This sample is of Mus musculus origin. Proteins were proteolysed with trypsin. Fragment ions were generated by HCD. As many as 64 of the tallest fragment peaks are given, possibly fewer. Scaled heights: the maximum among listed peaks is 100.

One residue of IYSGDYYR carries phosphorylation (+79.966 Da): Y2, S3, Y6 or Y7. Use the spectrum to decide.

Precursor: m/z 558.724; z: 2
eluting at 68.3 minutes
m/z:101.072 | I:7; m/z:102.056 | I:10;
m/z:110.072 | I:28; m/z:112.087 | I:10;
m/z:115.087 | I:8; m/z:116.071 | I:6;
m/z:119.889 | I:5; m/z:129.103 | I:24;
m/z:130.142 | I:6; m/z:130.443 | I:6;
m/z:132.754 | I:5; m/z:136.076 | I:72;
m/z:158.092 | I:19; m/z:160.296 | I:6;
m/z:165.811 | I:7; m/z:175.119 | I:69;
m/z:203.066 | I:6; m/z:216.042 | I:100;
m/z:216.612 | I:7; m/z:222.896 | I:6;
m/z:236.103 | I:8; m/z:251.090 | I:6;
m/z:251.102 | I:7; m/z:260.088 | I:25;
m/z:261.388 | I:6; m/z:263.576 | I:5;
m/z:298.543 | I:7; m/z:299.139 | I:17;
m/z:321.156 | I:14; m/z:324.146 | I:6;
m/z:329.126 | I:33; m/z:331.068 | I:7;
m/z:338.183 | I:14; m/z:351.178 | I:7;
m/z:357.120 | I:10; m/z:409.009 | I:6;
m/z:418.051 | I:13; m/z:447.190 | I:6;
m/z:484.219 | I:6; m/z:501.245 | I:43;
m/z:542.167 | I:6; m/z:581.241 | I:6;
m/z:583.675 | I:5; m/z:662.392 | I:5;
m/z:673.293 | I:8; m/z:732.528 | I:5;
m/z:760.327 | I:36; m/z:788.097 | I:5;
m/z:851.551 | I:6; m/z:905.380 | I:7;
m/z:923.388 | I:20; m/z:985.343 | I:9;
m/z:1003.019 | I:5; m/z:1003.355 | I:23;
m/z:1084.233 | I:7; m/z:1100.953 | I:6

The modification resides on Y2; written in full, IY(+79.97)SGDYYR. Fits Y2, not S3: b2 at 357.120 and y6 at 760.327. Placement on Y2 fits b2 at 357.120, y3 at 501.245 and y6 at 760.327; placement on Y6 does not. Y2, not Y7, is consistent with y2 at 338.183, y3 at 501.245 and y6 at 760.327.

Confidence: confident
Peaks accounted for:
112.087,immonium R-NH3
136.076,immonium Y
158.092,y1-NH3
175.119,y1
216.042,immonium Y(ph)
260.088,SGD internal
321.156,y2-NH3
329.126,a2
331.068,Y(+79.97)S internal
338.183,y2
357.120,b2
484.219,y3-NH3
501.245,y3
673.293,y5
760.327,y6
985.343,y7-H2O
1003.355,y7